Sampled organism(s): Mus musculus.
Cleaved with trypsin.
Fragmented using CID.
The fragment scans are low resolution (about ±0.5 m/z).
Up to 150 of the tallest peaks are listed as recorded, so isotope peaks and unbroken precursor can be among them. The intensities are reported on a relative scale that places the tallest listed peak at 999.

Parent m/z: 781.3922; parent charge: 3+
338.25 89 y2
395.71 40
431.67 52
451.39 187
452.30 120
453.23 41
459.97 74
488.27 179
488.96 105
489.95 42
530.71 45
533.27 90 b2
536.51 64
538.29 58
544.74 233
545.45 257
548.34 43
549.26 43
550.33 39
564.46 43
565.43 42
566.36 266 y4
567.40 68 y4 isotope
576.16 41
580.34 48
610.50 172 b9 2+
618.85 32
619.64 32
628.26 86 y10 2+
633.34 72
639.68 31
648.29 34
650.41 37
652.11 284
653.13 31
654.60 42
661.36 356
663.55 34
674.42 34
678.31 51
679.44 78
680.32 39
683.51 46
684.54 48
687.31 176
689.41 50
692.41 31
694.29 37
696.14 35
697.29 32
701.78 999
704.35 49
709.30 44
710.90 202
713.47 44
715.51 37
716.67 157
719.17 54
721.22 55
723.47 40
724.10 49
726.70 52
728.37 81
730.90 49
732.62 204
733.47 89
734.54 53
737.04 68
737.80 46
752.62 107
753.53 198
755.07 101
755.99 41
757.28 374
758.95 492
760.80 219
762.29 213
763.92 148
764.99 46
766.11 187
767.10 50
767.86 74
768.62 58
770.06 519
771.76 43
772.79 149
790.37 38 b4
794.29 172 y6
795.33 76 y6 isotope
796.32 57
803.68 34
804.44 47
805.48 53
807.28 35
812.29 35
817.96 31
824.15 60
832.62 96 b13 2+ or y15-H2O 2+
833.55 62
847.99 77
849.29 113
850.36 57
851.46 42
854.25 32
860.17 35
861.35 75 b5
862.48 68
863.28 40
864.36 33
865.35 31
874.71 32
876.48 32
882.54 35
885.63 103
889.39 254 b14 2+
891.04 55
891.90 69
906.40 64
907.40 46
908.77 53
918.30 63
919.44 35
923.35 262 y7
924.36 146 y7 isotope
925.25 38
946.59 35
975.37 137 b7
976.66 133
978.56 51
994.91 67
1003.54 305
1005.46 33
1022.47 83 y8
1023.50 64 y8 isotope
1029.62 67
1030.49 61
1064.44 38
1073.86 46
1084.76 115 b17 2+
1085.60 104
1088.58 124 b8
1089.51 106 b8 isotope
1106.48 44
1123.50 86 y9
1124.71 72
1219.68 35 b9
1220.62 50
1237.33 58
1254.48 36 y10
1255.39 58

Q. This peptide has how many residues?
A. Peptide length = 18 residues.

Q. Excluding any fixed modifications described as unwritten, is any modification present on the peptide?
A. Yes. The peptide carries the following: a TMTpro tag on the N-terminus.

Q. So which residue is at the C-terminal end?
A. R = arginine.

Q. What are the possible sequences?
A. [+304.2071]-DIQEAGGIMTVEDLNNYR, 0.99

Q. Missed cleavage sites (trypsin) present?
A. Zero missed sites.

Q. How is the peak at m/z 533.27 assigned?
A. m/z 533.27, ion b2, the first 2 residues (DI), charge 1+.

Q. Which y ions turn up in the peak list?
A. y2, y4, y6, y7, y8, y9 and y10.